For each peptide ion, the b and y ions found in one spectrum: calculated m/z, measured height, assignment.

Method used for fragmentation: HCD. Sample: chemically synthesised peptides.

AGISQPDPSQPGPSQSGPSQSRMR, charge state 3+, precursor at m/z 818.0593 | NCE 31
1. {892.429, 100} y17²⁺
2. {998.469, 34} y19²⁺
3. {736.357, 22} y14²⁺
4. {329.182, 6} b4
5. {1106.014, 6} y21²⁺
6. {242.150, 5} b3
7. {800.386, 5} y15²⁺
8. {457.241, 3} b5
9. {949.942, 3} y18²⁺
10. {175.119, 2} y1
11. {843.902, 2} y16²⁺
12. {1062.498, 2} y20²⁺
13. {659.320, 1} y12²⁺
14. {1471.707, 1} y14

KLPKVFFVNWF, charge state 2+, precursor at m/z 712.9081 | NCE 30
1. {1073.651, 100} b9
2. {352.166, 70} y2
3. {959.608, 59} b8
4. {242.186, 54} b2
5. {1183.630, 54} y9
6. {166.086, 46} y1
7. {860.539, 26} b7
8. {537.329, 17} b9²⁺
9. {566.402, 17} b5
10. {466.208, 15} y3
11. {630.369, 13} b10²⁺
12. {339.239, 7} b3
13. {467.334, 7} b4
14. {480.307, 7} b8²⁺
15. {592.319, 4} y9²⁺
16. {1296.714, 4} y10

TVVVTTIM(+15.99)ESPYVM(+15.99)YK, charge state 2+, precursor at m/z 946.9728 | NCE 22
1. {1179.506, 100} y9
2. {457.212, 78} y3
3. {816.396, 78} y6
4. {903.428, 72} y7
5. {300.192, 56} b3
6. {1032.471, 56} y8
7. {399.260, 39} b4
8. {846.915, 39} y14²⁺
9. {1077.550, 39} b10
10. {1292.590, 39} y10
11. {1393.638, 39} y11
12. {1494.685, 39} y12
13. {500.308, 17} b5
14. {714.440, 17} b7
15. {747.846, 17} y12²⁺
16. {201.123, 11} b2
17. {797.381, 11} y13²⁺